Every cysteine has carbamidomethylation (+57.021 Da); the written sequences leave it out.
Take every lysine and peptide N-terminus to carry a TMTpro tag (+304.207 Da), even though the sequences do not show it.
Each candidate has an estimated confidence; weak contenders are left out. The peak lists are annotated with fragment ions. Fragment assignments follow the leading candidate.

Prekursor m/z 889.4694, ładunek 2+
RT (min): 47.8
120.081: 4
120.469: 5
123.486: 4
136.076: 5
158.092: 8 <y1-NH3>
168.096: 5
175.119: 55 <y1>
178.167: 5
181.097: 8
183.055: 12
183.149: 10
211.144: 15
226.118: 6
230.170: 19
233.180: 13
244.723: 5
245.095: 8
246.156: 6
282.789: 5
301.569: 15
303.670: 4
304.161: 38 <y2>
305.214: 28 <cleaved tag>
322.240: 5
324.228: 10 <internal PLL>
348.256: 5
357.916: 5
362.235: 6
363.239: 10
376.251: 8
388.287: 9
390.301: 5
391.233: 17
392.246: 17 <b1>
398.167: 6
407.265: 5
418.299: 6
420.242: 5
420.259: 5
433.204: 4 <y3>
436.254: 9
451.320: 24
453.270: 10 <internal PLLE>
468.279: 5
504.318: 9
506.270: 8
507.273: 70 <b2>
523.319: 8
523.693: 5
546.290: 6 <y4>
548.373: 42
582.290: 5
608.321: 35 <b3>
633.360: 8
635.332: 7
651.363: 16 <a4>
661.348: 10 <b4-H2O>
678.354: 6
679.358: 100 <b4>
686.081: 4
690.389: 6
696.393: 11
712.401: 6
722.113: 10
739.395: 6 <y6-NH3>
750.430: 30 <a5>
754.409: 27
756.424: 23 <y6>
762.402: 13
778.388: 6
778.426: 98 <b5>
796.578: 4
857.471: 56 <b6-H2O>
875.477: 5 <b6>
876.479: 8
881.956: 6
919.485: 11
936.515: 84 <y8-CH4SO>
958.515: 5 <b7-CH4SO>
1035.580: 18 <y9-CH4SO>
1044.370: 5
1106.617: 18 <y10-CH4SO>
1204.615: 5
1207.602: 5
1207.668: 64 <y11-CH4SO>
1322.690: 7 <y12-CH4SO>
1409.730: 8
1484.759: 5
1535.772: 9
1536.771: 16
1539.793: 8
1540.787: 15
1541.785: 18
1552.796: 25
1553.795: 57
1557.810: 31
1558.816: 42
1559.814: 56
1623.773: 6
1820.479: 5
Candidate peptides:
1. SDTAVPM[Oxidation]PLLEER (prob. 0.99)
PTMs: oxidation on M7
Chemical formula: C70[13C]7H129N17[15N]2O26S
Monoisotopic mass: 1776.9252 Da
Backbone bonds with an ion: 11 of 12
Protein: Queuosine 5'-phosphate N-glycosylase/hydrolase (Qng1, A6KAK3)
Species: Rattus norvegicus
Observed mass: 1776.924 Da

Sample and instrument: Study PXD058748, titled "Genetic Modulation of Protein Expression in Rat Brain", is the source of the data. Biological source: Rattus norvegicus. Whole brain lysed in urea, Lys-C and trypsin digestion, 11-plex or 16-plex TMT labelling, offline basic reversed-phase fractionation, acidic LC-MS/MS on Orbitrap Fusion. Conditions of this sample: material: whole brain. Protease for the digest: trypsin. Measured on Orbitrap Fusion (HCD).